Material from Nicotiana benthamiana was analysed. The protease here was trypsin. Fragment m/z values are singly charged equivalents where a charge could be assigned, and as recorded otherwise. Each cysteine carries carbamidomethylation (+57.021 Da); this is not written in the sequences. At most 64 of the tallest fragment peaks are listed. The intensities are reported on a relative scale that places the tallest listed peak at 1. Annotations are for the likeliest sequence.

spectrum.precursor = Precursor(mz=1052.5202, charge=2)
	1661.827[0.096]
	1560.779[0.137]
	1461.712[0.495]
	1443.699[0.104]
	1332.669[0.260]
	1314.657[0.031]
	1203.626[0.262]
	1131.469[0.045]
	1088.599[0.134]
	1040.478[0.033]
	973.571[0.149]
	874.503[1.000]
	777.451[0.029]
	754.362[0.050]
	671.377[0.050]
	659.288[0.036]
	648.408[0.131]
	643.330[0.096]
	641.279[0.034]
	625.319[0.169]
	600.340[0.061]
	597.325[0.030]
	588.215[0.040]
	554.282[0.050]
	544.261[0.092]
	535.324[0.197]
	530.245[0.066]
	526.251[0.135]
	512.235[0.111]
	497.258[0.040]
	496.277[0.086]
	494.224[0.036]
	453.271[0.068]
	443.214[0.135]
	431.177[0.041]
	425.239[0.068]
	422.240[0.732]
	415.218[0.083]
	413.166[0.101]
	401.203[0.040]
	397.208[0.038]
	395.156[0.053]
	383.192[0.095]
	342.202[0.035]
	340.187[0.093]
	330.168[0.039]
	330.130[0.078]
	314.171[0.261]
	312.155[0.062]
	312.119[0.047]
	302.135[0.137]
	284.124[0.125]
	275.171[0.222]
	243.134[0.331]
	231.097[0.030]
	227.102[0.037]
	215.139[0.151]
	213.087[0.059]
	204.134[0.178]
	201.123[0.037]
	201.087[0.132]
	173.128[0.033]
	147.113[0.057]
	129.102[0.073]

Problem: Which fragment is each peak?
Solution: 147.113 -> y1 +K, 204.134 -> y2 +G, 275.171 -> y3 +A, 422.240 -> y4 +F, 535.324 -> y5 +I, 648.408 -> y6 +L, 777.451 -> y7 +E, 874.503 -> y8 +P, 973.571 -> y9 +V, 1088.599 -> y10 +D, 1203.626 -> y11 +D, 1332.669 -> y12 +E, 1461.712 -> y13 +E, 1560.779 -> y14 +V, 1661.827 -> y15 +T, 243.134 -> b2 +LE, 314.171 -> b3 +A, 443.214 -> b4 +E, 544.261 -> b5 +T, 643.330 -> b6 +V, 1131.469 -> b10, 129.102 -> y1-H2O, 1314.657 -> y12-H2O, 1443.699 -> y13-H2O, 526.251 -> b5-H2O, 625.319 -> b6-H2O, 754.362 -> b7-H2O, 215.139 -> a2, 415.218 -> a4, 173.128 -> int TV-CO, 201.087 -> int EA, 201.123 -> int TV, 213.087 -> int ET-H2O, 227.102 -> int PE, 231.097 -> int ET, 284.124 -> int AET-H2O, 302.135 -> int AET, 312.119 -> int EAE-H2O, 312.155 -> int DVP, 330.130 -> int EAE, 330.168 -> int ETV, 340.187 -> int PEL, 401.203 -> int AETV, 431.177 -> int EAET, 453.271 -> int PELI, 600.340 -> int PELIF, 671.377 -> int PELIFA

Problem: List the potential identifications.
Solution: LEAETVEEDDVPELIFAGK, 0.99